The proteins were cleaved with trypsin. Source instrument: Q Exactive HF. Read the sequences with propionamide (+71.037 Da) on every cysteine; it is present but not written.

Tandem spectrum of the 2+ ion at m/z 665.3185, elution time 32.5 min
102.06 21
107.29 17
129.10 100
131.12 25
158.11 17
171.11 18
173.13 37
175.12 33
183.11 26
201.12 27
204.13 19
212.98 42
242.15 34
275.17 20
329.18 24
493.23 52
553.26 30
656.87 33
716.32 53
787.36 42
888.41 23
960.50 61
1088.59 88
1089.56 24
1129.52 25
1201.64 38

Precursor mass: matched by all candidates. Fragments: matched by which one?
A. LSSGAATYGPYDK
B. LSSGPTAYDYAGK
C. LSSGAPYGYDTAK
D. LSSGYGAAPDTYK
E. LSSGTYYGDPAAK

LSSGPTAYDYAGK, choice B.

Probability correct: 99%
Assignments:
204.13: y2
275.17: y3
553.26: y5
716.32: y6
787.36: y7
888.41: y8
493.23: y9 2+
1129.52: y11
201.12: b2
129.10: y1-H2O
183.11: b2-H2O
173.13: a2